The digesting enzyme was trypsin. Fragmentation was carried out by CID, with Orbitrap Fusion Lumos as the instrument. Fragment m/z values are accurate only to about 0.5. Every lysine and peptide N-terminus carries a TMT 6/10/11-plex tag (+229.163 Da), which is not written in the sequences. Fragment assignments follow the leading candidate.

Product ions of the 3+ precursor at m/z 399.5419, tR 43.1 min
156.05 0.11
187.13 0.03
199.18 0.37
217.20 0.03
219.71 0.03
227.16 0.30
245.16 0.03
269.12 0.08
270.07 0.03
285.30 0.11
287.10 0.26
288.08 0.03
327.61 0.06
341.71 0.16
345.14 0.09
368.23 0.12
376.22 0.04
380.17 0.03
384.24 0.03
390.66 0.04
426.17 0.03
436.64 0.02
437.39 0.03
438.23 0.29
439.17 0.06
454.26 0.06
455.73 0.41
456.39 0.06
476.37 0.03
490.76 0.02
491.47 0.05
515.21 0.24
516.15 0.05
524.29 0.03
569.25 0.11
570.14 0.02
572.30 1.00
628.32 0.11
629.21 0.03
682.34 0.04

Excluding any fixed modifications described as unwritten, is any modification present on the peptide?
None.

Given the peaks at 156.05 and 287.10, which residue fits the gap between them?
Taking the difference yields 131.05, in agreement with methionine (M), residue mass 131.04.

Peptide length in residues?
It has 8 residues.

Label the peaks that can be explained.
b_6^2+	455.73
b_2	438.23
y_2	287.10
y_4	515.21
b_4^2+	341.71
b_3^2+	285.30
y_1	156.05
y_5	628.32
b_3	569.25
y_2-18	269.12
b_2 isotope	439.17
y_4 isotope	516.15
b_4	682.34
y_5 isotope	629.21
y_6^2+	380.17
b_2^2+	219.71
b_3 isotope	570.14

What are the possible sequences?
AHMLIDMH
Confidence: almost certain

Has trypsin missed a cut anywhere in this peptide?
None present.

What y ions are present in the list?
y1, y2, y4, y5 and y6.